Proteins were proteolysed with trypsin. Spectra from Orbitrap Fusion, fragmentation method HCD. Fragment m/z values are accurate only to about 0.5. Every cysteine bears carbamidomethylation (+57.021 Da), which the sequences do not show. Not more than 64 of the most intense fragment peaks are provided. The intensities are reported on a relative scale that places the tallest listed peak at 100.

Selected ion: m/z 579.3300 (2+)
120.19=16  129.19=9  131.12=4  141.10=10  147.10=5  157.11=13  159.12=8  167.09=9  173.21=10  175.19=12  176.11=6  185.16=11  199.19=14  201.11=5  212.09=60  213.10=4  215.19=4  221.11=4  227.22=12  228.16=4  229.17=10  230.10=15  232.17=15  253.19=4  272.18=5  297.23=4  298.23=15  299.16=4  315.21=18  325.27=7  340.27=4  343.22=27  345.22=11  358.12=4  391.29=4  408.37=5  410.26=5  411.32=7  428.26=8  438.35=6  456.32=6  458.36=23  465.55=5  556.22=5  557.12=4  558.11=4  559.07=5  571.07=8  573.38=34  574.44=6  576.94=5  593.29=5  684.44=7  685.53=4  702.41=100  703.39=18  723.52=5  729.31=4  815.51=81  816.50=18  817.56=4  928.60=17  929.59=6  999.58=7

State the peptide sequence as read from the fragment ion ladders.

The precursor at m/z 579.3300 with charge 2+ has a neutral mass of 1156.645 Da.

y ions: C-terminus first, starting mass water plus a proton (19.018):
y1 175.19: +156.17 = R
y2 232.17: +56.98 = G
y3 345.22: +113.05 = L/I
y4 458.36: +113.14 = L/I
y5 573.38: +115.02 = D
y6 702.41: +129.03 = E
y7 815.51: +113.10 = L/I
y8 928.60: +113.09 = L/I
y9 999.58: +70.98 = A
From: last y ion; to: whole peptide (MH+); difference: 158.07 = perhaps A + S, or G + T (order unknown)

b ions: N-terminus first, starting mass one proton (1.007):
b2 159.12: +158.11 = perhaps A + S, or G + T (order unknown)
b3 230.10: +70.98 = A
b4 343.22: +113.12 = L/I
b5 456.32: +113.10 = L/I

So far the sequence reads <gap 158.11>ALLEDLLGR, with masses in place of the unread parts. Read L as L or I.

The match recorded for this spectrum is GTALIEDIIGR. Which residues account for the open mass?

Gap 158.11 -> GT (158.069)
Whole peptide: calculated 1156.645 Da, measured 1156.645.

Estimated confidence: 99%
Interpreted peaks:
131.12: a2
141.10: b2-H2O
157.11: y1-H2O
159.12: b2
175.19: y1
212.09: b3-H2O
215.19: y2-NH3
230.10: b3
232.17: y2
315.21: a4
325.27: b4-H2O
343.22: b4
345.22: y3
408.37: y7^2+
438.35: b5-H2O
456.32: b5
458.36: y4
573.38: y5
574.44: y5 isotope
684.44: y6-H2O
685.53: y6-H2O isotope
702.41: y6
703.39: y6 isotope
815.51: y7
816.50: y7 isotope
928.60: y8
929.59: y8 isotope
999.58: y9